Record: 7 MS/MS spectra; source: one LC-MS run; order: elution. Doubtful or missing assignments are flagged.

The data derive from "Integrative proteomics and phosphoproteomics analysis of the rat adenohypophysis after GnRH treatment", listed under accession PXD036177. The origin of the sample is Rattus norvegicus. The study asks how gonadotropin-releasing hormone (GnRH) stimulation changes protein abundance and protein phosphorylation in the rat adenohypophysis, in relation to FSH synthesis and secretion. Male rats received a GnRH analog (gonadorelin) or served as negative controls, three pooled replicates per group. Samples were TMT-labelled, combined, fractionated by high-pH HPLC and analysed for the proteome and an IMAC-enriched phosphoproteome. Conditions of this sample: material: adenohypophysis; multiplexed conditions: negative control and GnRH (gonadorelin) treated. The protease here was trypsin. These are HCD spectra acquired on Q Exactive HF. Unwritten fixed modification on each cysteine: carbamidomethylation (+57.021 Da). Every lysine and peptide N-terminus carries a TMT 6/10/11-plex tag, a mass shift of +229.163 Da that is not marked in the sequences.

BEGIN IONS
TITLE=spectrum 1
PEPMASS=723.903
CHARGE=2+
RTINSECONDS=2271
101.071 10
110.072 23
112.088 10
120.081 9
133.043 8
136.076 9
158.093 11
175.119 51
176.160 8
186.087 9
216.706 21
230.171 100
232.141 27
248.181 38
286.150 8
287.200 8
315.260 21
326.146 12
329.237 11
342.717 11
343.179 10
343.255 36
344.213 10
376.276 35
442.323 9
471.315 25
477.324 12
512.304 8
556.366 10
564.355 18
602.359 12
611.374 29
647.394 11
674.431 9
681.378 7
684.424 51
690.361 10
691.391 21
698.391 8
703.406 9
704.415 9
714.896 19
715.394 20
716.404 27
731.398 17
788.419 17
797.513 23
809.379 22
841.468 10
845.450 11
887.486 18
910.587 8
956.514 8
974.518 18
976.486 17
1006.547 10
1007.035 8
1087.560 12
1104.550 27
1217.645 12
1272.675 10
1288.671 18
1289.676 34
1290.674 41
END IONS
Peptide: LQMEGVSLGQR (almost certain)
Modified residues: only the fixed ones | Bond coverage: 8 of 10 | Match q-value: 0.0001
Fragment matches:
ion	m/z
y1	175.119
y7	716.404
y8	845.450
y9	976.486
y10	1104.550
b1	343.255
b2	471.315
b3	602.359
b4	731.398
b5	788.419
b6	887.486
b7	974.518
b10	1272.675
y1-NH3	158.093
y2-NH3	286.150
y7-H2O	698.391
b7-H2O	956.514
a1	315.260
a4	703.406
precursor-H2O^2	714.896
precursor-NH3^2	715.394
imm. Q	101.071
imm. R-NH3	112.088
intact tag	230.171

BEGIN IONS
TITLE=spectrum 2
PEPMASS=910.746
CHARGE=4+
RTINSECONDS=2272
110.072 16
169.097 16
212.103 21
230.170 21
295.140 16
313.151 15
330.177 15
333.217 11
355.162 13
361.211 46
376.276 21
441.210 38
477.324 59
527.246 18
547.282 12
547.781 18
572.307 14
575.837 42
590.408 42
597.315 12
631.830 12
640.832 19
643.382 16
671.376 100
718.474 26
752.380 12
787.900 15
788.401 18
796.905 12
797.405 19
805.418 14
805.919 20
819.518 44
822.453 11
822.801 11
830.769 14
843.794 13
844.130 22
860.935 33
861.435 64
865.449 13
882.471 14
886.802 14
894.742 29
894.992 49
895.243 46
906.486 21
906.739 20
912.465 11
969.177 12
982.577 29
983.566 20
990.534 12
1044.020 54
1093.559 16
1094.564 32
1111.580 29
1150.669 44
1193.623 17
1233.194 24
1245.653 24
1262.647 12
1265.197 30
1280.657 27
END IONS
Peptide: MPNVPNTQPAIM(+15.99)KPTEEHPAYTQITK (highly likely)
Modified residues: oxidation on M12 | Bond coverage: 12 of 25 | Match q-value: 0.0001
Fragment matches:
ion	m/z
y1	376.276
y2	477.324
y3	590.408
y4	718.474
y5	819.518
y6	982.577
y8	1150.669
y8^2	575.837
y18^2	1265.197
y18^3	843.794
y22^3	990.534
b1	361.211
b3	572.307
b4	671.376
b6	882.471
b8	1111.580
b18^2	1245.653
b18^3	830.769
b20^3	886.802
y18-CH4SO^2	1233.194
b6-NH3	865.449
b8-H2O	1093.559
b10-NH3	1262.647
a1	333.217
a4	643.382
precursor-CH4SO^4	894.742
precursor-NH3^4	906.486
int PA	169.097
int PN	212.103
int PNT-H2O	295.140
int PNT	313.151
int PNTQ	441.210
imm. H	110.072
intact tag	230.170
y18^3+i	844.130
precursor-CH4SO^4+i	894.992
precursor-CH4SO^4+2i	895.243
precursor-NH3^4+i	906.739

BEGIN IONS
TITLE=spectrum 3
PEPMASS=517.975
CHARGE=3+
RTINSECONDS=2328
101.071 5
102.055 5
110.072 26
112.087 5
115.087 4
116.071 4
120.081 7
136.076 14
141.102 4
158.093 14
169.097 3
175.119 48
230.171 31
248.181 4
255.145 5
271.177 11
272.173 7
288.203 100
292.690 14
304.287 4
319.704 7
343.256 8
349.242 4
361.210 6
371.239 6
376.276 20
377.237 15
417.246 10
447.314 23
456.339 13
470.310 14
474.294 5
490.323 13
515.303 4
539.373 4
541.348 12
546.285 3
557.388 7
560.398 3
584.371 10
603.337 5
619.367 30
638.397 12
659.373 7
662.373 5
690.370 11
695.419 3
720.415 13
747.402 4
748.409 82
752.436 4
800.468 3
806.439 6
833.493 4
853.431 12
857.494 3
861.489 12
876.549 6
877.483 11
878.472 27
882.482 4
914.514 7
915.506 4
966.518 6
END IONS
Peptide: LLTQDGGPAVVPR (almost certain)
Modified residues: only the fixed ones | Bond coverage: 11 of 12 | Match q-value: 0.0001
Fragment matches:
ion	m/z
y1	175.119
y2	272.173
y3	371.239
y4	470.310
y5	541.348
y5^2	271.177
y6	638.397
y6^2	319.704
y7	695.419
y8	752.436
b1	343.256
b2	456.339
b3	557.388
b5	800.468
b6	857.494
b7	914.514
y1-NH3	158.093
y2-NH3	255.145
b3-H2O	539.373
imm. Q	101.071
imm. R-NH3	112.087
intact tag	230.171
Likely co-fragmented peptide: MLESYLHAK (3+, m/z 517.30): y1 376.276, y2 447.314, b2 474.294, y3 584.371, b3 603.337, b4 690.370, b5 853.431, b6 966.518

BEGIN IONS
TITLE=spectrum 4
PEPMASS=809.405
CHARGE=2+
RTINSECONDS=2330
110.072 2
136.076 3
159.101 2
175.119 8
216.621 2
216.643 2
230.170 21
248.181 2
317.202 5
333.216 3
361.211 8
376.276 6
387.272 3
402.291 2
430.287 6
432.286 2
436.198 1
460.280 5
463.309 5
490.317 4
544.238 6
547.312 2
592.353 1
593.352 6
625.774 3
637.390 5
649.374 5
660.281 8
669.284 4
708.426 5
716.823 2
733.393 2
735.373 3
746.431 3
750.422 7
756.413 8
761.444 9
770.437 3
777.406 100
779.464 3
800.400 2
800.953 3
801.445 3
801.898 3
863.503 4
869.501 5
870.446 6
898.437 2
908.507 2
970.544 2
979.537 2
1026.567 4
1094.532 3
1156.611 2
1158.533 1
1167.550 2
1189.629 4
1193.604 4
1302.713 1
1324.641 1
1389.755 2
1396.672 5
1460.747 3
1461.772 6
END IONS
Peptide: MVSGMYM(+15.99)GELVR (highly likely)
Modified residues: oxidation on M7 | Bond coverage: 7 of 11 | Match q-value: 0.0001
Fragment matches:
ion	m/z
y1	175.119
y3	387.272
y10	1158.533
b1	361.211
b2	460.280
b3	547.312
b5	735.373
b6	898.437
y10-CH4SO	1094.532
y11-CH4SO	1193.604
a1	333.216
a2	432.286
a6	870.446
precursor-CH4SO^2	777.406
precursor-H2O^2	800.400
imm. Y	136.076
intact tag	230.170

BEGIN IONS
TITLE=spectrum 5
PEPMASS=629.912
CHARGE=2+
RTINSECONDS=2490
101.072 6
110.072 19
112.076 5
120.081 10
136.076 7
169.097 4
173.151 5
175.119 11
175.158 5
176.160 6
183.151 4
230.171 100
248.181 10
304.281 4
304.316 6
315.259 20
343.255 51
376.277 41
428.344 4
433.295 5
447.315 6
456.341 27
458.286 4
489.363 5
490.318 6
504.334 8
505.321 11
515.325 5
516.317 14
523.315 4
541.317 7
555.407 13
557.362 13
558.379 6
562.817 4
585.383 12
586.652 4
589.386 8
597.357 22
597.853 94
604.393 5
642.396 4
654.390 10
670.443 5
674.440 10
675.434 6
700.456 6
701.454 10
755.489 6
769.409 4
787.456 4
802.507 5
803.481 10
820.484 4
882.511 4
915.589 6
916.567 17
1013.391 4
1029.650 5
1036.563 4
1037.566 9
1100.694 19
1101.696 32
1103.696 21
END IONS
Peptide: LLEGLQK (less likely); ILEGLQK (less likely)
Fragment matches for the leading candidate:
ion	m/z
y1	376.277
y2	504.334
y4	674.440
y5	803.481
y6	916.567
b1	343.255
b2	456.341
b3	585.383
b4	642.396
b5	755.489
a1	315.259
a2	428.344
imm. Q	101.072
intact tag	230.171

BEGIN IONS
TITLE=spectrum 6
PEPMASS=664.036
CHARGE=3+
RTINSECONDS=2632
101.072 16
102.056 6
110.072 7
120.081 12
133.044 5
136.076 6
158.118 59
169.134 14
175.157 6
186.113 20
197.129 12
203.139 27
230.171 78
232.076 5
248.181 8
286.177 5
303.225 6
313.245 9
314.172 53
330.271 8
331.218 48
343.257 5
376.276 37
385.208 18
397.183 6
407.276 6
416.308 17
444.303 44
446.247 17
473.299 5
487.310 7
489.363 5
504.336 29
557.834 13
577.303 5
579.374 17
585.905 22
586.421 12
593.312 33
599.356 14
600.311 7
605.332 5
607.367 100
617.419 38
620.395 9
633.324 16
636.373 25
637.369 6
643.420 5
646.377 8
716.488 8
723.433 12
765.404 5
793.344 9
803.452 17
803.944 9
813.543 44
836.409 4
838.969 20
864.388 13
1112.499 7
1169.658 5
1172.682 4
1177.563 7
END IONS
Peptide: unknown

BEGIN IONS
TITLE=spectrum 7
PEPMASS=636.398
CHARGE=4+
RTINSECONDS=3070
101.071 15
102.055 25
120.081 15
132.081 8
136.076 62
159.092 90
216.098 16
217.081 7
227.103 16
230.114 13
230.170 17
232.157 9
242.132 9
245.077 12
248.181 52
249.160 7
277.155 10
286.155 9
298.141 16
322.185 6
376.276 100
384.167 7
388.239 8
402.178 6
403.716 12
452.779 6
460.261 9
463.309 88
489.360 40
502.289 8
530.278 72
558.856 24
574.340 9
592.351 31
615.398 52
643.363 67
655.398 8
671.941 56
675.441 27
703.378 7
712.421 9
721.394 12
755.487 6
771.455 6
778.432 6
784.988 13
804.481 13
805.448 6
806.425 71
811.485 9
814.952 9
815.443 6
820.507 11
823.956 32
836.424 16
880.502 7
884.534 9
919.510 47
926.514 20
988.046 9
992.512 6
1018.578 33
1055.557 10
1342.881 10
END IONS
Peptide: TKTDVIILPEAVEWIK (highly likely)
Modified residues: only the fixed ones | Bond coverage: 10 of 15 | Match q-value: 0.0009
Fragment matches:
ion	m/z
y1	376.276
y2	489.360
y3	675.441
y4	804.481
b4^2	452.779
b6^2	558.856
b7^2	615.398
b8	1342.881
b8^2	671.941
b10^2	784.988
b11^2	820.507
int PEA	298.141
int KTD	574.340
imm. E	102.055
imm. W	159.092
intact tag	230.170